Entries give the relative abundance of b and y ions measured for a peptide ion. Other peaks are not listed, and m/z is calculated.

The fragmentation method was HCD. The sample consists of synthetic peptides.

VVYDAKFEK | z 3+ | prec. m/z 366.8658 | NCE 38
147.113|59 y1
199.144|13 b2
276.155|32 y2
311.682|5 y5^2
423.224|100 y3
551.319|28 y4
622.356|33 y5
737.383|40 y6
900.446|9 y7

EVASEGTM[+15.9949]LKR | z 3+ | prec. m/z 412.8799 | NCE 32
175.119|69 y1
229.118|15 b2
282.170|11 y4^2
303.214|30 y2
332.694|16 y5^2
361.205|94 y6^2
416.298|34 y3
425.726|42 y7^2
469.242|100 y8^2
504.761|38 y9^2
554.295|2 y10^2
563.333|22 y4
664.381|15 y5
721.403|79 y6
850.445|18 y7
937.477|7 y8

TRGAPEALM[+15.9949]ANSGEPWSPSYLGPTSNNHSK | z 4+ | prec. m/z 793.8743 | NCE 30
147.113|9 y1
234.145|8 y2
342.177|20 b7^2
386.215|24 b4
398.719|39 b8^2
442.715|19 y8^2
471.225|17 y9^2
472.237|44 b9^2
485.247|6 y4
507.755|10 b10^2
564.777|11 b11^2
591.285|20 y16^3
599.290|11 y5
608.293|26 b12^2
609.299|8 y11^2
612.310|30 b6
683.347|84 b7
686.322|16 y6
701.341|41 y13^2
744.857|29 y14^2
787.369|10 y7
796.431|84 b8
884.422|40 y8
886.407|100 b17^2
886.424|100 y16^2
941.444|79 y9
943.467|41 b9
979.456|18 y18^2
980.451|13 b28^3
1014.504|18 b10
1022.972|13 y19^2
1054.528|23 y10
1079.993|11 y20^2
1115.512|12 y21^2
1116.523|14 b21^2
1401.676|49 y13
1488.708|11 y14